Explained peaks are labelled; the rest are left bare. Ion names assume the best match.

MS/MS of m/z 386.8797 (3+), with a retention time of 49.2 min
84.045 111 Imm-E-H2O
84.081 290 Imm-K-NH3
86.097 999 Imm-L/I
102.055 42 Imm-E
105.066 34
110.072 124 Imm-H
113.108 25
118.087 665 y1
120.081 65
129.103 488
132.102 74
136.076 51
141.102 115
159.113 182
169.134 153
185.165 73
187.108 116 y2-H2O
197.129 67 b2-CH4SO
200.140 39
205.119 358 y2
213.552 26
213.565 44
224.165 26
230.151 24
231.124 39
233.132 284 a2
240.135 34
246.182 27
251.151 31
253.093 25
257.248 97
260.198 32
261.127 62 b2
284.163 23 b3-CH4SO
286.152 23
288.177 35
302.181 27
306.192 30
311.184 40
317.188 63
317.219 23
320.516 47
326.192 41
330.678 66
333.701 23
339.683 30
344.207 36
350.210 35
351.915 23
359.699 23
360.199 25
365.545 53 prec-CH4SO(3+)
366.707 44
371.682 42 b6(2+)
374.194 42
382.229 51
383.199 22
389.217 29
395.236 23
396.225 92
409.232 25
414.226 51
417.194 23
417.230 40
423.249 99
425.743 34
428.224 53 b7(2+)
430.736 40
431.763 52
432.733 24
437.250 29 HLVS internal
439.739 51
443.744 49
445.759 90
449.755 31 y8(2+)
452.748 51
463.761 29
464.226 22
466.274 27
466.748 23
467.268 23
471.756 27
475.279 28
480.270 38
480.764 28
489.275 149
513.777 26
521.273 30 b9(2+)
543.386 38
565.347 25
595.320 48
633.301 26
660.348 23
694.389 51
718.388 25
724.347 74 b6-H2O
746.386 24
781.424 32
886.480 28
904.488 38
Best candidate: M[Oxidation]LSEKHLVSV
Conf.: high
Modified residues: oxidation on M1; Theoretical neutral mass: 1157.6114 Da; Explained intensity: 46%; Protein: BTB/POZ domain-containing protein KCTD3 (KCTD3, Q9Y597); Taxon: Homo sapiens; Order not fixed by the main ion series: M1-L2, S3-H6

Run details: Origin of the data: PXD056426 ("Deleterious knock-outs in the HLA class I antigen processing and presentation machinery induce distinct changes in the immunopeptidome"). Organism of origin: Homo sapiens. HLA-I complexes immunoprecipitated with cross-linked W6/32 antibody from 10^8 cells, C18 desalting, iRT spike-in; Easy-nLC 1200 with 450 mm C18 column, 120 min gradient, Q Exactive HF-X, DDA Top20 and DIA. Sample details: strain: HAP1; material: cultured cells; extract: HLA class I immunopeptides (W6/32 immunoprecipitation). No enzymatic digestion preceded the measurement of these peptides. Method used for fragmentation: HCD.